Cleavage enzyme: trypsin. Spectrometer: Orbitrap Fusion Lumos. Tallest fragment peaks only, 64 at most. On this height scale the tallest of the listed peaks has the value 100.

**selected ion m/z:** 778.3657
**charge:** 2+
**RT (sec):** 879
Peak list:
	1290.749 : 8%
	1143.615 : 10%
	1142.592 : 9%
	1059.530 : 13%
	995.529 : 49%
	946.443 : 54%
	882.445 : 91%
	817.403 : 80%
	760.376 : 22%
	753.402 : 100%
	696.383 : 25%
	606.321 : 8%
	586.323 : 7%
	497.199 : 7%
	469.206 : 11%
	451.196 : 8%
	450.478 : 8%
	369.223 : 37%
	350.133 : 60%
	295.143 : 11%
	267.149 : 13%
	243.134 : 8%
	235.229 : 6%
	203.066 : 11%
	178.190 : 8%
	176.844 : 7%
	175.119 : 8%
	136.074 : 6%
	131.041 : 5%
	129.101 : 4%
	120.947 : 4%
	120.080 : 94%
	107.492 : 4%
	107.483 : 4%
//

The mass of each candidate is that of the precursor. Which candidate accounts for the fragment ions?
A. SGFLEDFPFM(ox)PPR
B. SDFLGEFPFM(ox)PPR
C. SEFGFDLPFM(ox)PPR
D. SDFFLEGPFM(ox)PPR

The answer is D. Matched b and y ions by option: 3 for A, 5 for B, 3 for C and 9 for D.

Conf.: near certain, 99%
Annotation: 120.080 (Imm-F); 175.119 (y1); 203.066 (b2); 243.134 (internal LE); 267.149 (internal FF-CO); 295.143 (internal FF); 350.133 (b3); 369.223 (y3); 469.206 (a4); 497.199 (b4); 696.383 (y6-CH4SO); 753.402 (y7-CH4SO); 760.376 (y6); 817.403 (y7); 882.445 (y8-CH4SO); 946.443 (y8); 995.529 (y9-CH4SO); 1059.530 (y9); 1142.592 (y10-CH4SO)